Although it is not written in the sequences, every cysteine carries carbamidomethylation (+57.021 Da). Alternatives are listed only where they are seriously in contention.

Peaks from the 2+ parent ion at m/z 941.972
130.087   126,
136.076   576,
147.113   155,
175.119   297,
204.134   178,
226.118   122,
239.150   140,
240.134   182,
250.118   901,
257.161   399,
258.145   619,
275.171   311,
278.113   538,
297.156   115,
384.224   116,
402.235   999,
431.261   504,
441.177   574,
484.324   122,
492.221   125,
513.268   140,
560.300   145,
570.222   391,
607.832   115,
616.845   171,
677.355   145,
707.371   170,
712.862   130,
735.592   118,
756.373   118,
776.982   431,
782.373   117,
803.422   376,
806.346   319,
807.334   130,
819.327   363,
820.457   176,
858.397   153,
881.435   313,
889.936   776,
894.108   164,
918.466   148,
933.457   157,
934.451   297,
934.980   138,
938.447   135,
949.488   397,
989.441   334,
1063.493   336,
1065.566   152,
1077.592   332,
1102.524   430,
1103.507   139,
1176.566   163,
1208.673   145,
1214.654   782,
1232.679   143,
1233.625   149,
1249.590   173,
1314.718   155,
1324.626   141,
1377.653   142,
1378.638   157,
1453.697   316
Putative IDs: {"NYYEVHKELFEGVQK": "almost certain"}
PTMs: none
Chemical formula: C87H127N21O26
Bonds covered: 12 of 14
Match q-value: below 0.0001
Protein match: Protein regulator of cytokinesis 1 (PRC1, O43663)
Observed mass: 1881.929 Da
What each peak is:
* 130.09 = y1-17
* 136.08 = imm Y
* 147.11 = y1
* 250.12 = a2
* 257.16 = y2-18
* 258.15 = y2-17
* 275.17 = y2
* 278.11 = b2
* 431.26 = y4
* 441.18 = b3
* 560.30 = y5
* 570.22 = b4
* 607.83 = y10^2+
* 707.37 = y6
* 803.42 = y13^2+
* 806.35 = b6
* 820.46 = y7
* 933.46 = precursor-17^2+
* 934.45 = b7
* 949.49 = y8
* 1063.49 = b8
* 1077.59 = y9
* 1176.57 = b9
* 1214.65 = y10

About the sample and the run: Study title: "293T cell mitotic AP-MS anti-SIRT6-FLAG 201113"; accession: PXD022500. The sample is from Homo sapiens. Experimental condition: strain: HEK293T; material: cells; treatment: paclitaxel (mitotic arrest); time: mitosis; medium: DMEM with 10% fetal bovine serum; extract: anti-FLAG immunoprecipitation, in-gel digest. Enzymatic digestion was performed using trypsin. The fragmentation method was HCD, and the measurements were made on Q Exactive HF.